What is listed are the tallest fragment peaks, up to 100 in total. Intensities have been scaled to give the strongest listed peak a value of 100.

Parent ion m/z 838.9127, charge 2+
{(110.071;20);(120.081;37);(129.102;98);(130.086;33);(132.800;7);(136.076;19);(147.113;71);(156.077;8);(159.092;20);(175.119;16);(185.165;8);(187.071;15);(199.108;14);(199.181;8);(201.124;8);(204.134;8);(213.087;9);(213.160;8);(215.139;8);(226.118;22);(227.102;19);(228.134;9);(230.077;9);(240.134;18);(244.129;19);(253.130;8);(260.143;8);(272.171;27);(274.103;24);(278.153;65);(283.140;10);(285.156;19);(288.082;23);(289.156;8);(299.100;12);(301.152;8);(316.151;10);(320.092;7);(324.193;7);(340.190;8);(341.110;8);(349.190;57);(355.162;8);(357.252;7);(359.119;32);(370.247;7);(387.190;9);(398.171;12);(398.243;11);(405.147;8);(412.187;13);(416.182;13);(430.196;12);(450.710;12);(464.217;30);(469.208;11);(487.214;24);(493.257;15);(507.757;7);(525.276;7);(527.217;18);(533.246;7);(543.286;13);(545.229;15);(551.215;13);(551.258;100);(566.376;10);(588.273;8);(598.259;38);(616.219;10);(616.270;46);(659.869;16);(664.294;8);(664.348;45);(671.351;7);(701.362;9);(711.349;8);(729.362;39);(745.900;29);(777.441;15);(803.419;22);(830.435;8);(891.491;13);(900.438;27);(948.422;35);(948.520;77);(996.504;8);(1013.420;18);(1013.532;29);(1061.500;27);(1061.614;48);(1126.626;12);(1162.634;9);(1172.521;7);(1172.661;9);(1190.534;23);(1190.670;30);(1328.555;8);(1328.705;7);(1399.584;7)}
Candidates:
1. AN(+0.98)GDKEIGNIISDAMK	high, 99%
Modified residues: deamidation on N2; Chemical formula: C69H117N19O27S; Monoisotopic mass: 1675.8087 Da; Precursor error: +1.3 ppm; Backbone bonds with an ion: 8 of 15; Organism: Homo sapiens; Observed mass: 1675.811 Da; Residues whose order the peaks leave open: A1-N2, G3-D4, E6-N9, I10-S12
Ion assignments:
y1	147.113
y2	278.153
y3	349.190
y4	464.217
b2	187.071
b4	359.119
b5	487.214
b9²⁺	450.710
y1-H2O	129.102
y1-NH3	130.086
y2-H2O	260.143
b4-H2O	341.110
b5-H2O	469.208
int(SDA)	274.103
int(IGN)	285.156
int(N(+0.98)GD)	288.082
int(GDK)	301.152
int(ISD)	316.151
int(ISDA)	387.190
int(GDKE)	430.196

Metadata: Source species: Homo sapiens. The sample: clinical group: histologically normal; time: adult; material: adrenal gland; extract: SDS-PAGE gel protein fractionation; method: gel fractionation, LTQ Orbitrap Elite; fraction: 13. Frag. method: HCD.